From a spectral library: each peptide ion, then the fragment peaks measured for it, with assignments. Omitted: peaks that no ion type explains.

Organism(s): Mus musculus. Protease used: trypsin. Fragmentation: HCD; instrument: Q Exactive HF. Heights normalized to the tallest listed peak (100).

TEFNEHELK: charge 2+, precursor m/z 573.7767
102.055:10% [E immonium]|110.072:22% [H immonium]|120.081:32% [F immonium]|129.102:37% [y1-18]|130.087:20% [y1-17]|147.113:42% [y1]|203.103:100% [a2]|231.097:71% [b2]
260.197:18% [y2]|267.109:10% [int(EH)]|450.220:16% [y7-17^2]|458.729:24% [y7^2]|514.245:12% [y8-18^2]|526.300:21% [y4]|528.222:8% [int(FNEH)]|655.341:15% [y5]
769.387:33% [y6]|887.355:8% [b7]|916.452:92% [y7]|1045.493:9% [y8]
P(correct): 99%

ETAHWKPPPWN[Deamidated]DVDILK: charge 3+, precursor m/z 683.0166
102.055:55% [a1]|110.072:65% [H immonium]|129.102:87% [y1-18]|130.087:51% [y1-17]|147.113:100% [y1]|159.091:25% [W immonium]|187.144:42% [y3^2]|260.196:23% [y2]
439.190:18% [b4]|599.317:21% [y10^2]|647.840:36% [y11^2]|677.017:33% [prec-18^3]|702.398:22% [y6]|817.431:28% [y7]|837.878:25% [b14^2]|1100.546:19% [y9]
P(correct): 98%